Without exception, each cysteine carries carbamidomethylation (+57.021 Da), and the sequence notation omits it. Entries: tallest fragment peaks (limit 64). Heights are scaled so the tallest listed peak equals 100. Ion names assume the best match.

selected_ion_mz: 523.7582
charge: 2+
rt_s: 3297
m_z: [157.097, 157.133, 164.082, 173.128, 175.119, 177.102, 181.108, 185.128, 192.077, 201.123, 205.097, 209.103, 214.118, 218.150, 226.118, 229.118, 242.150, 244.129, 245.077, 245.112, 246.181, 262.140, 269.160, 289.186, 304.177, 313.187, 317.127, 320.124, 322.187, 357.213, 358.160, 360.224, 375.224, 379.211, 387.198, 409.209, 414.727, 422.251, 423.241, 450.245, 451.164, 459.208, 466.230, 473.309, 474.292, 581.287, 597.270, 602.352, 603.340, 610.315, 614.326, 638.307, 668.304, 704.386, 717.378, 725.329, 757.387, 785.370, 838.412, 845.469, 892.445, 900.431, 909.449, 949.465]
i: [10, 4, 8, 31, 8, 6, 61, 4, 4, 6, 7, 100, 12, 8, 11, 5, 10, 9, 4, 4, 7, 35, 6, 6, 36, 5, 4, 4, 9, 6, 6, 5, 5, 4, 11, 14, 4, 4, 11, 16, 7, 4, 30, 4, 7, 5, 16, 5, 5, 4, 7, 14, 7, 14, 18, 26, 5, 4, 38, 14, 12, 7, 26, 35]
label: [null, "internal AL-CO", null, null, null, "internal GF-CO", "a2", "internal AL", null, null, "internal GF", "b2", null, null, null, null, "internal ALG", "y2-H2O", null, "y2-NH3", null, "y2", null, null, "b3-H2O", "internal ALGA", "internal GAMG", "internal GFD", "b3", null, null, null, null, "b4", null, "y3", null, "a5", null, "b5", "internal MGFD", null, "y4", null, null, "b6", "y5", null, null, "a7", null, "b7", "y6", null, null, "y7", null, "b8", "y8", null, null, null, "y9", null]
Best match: HALGAMGFDK
Confidence in the match: 99%
Modified residues: none
Elemental formula: C46H71N13O13S
Calculated mass: 1045.5015 Da
Precursor mass error: +0.3 ppm
Intensity explained: 63%
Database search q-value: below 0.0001
Protein match: Phosphoribosylformylglycinamidine synthase subunit PurS (purS, Q5LS80)
Position in protein: 23-32
Taxon: Ruegeria pomeroyi
Observed mass: 1045.502 Da

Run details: The study covers Alteromonas macleodii and Ruegeria pomeroyi DSS-3. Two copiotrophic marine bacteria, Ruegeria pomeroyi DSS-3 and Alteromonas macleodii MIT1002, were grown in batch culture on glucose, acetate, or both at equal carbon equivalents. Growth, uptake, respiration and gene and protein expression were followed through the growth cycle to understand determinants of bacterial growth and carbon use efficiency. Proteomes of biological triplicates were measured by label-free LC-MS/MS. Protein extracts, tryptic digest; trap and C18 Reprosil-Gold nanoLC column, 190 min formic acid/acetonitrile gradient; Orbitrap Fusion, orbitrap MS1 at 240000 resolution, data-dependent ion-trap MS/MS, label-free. Conditions of this sample: strain: DSS-3; material: cells; medium: glucose + acetate. The protease used was trypsin. Instrument = Orbitrap Fusion.